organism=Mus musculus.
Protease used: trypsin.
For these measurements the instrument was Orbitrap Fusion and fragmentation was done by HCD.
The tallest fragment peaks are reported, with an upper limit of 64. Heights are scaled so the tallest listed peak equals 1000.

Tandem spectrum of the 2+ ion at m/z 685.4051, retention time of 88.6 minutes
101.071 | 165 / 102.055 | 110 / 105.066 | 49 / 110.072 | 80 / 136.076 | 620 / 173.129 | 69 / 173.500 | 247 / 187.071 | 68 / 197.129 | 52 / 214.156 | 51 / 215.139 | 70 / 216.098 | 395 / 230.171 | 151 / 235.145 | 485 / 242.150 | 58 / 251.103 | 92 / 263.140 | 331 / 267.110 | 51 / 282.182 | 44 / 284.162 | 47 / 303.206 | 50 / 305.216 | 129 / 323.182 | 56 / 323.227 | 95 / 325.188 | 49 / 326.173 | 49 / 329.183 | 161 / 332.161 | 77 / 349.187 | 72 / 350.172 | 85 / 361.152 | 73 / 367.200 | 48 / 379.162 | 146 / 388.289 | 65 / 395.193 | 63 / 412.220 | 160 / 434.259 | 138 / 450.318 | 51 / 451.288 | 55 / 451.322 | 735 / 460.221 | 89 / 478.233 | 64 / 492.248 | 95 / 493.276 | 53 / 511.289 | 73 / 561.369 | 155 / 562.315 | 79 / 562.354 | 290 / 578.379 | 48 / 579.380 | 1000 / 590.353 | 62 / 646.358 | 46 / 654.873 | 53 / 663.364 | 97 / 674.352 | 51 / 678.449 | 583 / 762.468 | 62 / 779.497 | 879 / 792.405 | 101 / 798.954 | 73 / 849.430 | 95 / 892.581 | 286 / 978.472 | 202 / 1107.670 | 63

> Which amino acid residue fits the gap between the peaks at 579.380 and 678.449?
Observed 99.069, residue mass 99.068, matched to valine (V).

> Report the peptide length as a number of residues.
9 residues long.

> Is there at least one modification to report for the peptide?
Yes. What should be reported: a TMTpro tag on K9.

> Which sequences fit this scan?
- VYSQLTVQK[+304.2071]: 0.99

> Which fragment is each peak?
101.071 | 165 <Q immonium> / 102.055 | 110 <unknown> / 105.066 | 49 <unknown> / 110.072 | 80 <unknown> / 136.076 | 620 <Y immonium> / 173.129 | 69 <unknown> / 173.500 | 247 <unknown> / 187.071 | 68 <unknown> / 197.129 | 52 <int LT-H2O> / 214.156 | 51 <int QL-CO> / 215.139 | 70 <int LT> / 216.098 | 395 <int SQ> / 230.171 | 151 <unknown> / 235.145 | 485 <a2> / 242.150 | 58 <int QL> / 251.103 | 92 <int YS> / 263.140 | 331 <b2> / 267.110 | 51 <unknown> / 282.182 | 44 <unknown> / 284.162 | 47 <unknown> / 303.206 | 50 <unknown> / 305.216 | 129 <intact tag> / 323.182 | 56 <unknown> / 323.227 | 95 <unknown> / 325.188 | 49 <unknown> / 326.173 | 49 <unknown> / 329.183 | 161 <int SQL> / 332.161 | 77 <b3-H2O> / 349.187 | 72 <unknown> / 350.172 | 85 <b3> / 361.152 | 73 <int YSQ-H2O> / 367.200 | 48 <unknown> / 379.162 | 146 <int YSQ> / 388.289 | 65 <unknown> / 395.193 | 63 <unknown> / 412.220 | 160 <unknown> / 434.259 | 138 <unknown> / 450.318 | 51 <unknown> / 451.288 | 55 <unknown> / 451.322 | 735 <y1> / 460.221 | 89 <b4-H2O> / 478.233 | 64 <b4> / 492.248 | 95 <int YSQL> / 493.276 | 53 <unknown> / 511.289 | 73 <unknown> / 561.369 | 155 <y2-H2O> / 562.315 | 79 <unknown> / 562.354 | 290 <y2-NH3> / 578.379 | 48 <unknown> / 579.380 | 1000 <y2> / 590.353 | 62 <unknown> / 646.358 | 46 <unknown> / 654.873 | 53 <unknown> / 663.364 | 97 <unknown> / 674.352 | 51 <b6-H2O> / 678.449 | 583 <y3> / 762.468 | 62 <y4-NH3> / 779.497 | 879 <y4> / 792.405 | 101 <unknown> / 798.954 | 73 <unknown> / 849.430 | 95 <unknown> / 892.581 | 286 <y5> / 978.472 | 202 <unknown> / 1107.670 | 63 <y7>